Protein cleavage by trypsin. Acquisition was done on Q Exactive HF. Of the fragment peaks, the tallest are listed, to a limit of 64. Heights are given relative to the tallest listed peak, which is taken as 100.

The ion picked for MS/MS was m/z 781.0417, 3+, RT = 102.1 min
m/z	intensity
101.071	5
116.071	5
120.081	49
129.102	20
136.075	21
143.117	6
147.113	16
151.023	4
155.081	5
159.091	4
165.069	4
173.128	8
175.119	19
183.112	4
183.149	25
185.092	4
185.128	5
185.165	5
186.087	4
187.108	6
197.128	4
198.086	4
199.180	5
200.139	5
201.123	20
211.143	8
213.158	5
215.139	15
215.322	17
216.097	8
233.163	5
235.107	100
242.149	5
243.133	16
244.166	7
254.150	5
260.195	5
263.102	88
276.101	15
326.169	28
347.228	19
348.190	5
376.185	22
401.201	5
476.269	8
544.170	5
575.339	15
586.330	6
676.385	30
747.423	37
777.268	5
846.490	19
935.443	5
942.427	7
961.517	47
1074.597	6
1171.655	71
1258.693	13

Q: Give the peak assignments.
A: 147.113 y1 +K; 260.195 y2 +L; 347.228 y3 +S; 476.269 y4 +E; 575.339 y5 +V; 676.385 y6 +T; 747.423 y7 +A; 846.490 y8 +V; 961.517 y9 +D; 1074.597 y10 +I; 1171.655 y11 +P; 586.330 y11 2+; 1258.693 y12 +S; 263.102 b2 +DF; 376.185 b3 +I; 129.102 y1-H2O; 235.107 a2; 348.190 a3; 173.128 int(TV-CO); 183.112 int(TV-H2O); 183.149 int(PI-CO); 185.092 int(SP); 198.086 int(QS-H2O); 201.123 int(TV); 211.143 int(PI); 215.139 int(IE-CO); 216.097 int(QS); 243.133 int(IE); 276.101 int(M(+15.99)Q); 326.169 int(PID); 401.201 int(ATVE); 101.071 Imm-Q; 120.081 Imm-F

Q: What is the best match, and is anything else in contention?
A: {"DFIEDSTM(+15.99)QSPIDVATVESLK": 0.99}

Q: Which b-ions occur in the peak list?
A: b2 and b3.